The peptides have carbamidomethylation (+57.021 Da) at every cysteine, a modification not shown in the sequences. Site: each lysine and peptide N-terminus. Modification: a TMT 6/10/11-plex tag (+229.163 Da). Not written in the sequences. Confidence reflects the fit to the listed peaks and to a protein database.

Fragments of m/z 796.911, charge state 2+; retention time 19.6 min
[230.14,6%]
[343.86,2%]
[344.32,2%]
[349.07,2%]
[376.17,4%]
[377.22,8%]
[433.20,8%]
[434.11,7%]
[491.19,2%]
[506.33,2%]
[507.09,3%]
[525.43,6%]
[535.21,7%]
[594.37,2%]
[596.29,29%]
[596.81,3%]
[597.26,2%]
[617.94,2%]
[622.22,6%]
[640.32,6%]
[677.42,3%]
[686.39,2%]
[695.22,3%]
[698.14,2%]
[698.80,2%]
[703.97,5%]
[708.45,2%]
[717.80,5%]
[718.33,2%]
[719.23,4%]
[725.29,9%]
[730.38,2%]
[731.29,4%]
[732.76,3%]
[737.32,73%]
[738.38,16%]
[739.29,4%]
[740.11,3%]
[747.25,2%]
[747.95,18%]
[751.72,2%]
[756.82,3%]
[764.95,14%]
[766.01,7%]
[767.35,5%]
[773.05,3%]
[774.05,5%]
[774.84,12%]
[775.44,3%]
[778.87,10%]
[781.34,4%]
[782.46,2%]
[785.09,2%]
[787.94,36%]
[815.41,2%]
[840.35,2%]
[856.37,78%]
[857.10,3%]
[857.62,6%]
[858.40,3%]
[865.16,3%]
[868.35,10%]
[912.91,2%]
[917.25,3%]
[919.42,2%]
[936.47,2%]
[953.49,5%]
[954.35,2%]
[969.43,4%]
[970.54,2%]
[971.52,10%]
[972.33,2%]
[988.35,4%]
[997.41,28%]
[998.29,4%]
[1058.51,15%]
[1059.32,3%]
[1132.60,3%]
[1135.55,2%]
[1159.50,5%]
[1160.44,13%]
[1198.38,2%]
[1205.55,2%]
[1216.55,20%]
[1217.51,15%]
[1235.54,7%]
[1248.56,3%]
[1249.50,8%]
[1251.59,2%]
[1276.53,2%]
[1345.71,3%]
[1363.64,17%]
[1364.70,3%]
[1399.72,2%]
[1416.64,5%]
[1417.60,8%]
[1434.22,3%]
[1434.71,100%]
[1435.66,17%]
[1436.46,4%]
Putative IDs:
1. FGTSDMEYGK: 0.99
Modifications: only the fixed ones
Chemical formula: C65[13C]8H111N13[15N]2O22S
Backbone bonds with an ion: 9 of 9
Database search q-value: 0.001
Species: Escherichia coli
Fragment ions: y_1 at 376.17; b_1 at 377.22; y_2 at 433.20; b_3 at 535.21; y_3 at 596.29; b_4 at 622.22; b_5-H2O at 719.23; y_4 at 725.29; b_5 at 737.32; b_5+i at 738.38; parent-H2O^2 at 787.94; a_6 at 840.35; y_5 at 856.37; b_6 at 868.35; y_6-H2O at 953.49; a_7 at 969.43; y_6 at 971.52; y_6+i at 972.33; b_7 at 997.41; b_7+i at 998.29; y_7 at 1058.51; y_7+i at 1059.32; y_8 at 1159.50; b_8 at 1160.44; y_9 at 1216.55; b_9 at 1217.51

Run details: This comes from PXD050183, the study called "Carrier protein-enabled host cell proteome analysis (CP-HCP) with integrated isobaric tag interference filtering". Sample source (organism): Escherichia coli. Sample conditions: strain: DH5-alpha; material: cell lysate digest; medium: LB broth. Digestion of the proteins employed trypsin. The fragmentation method was CID, and the measurements were made on Orbitrap Fusion. The fragment scans are low resolution (about ±0.5 m/z).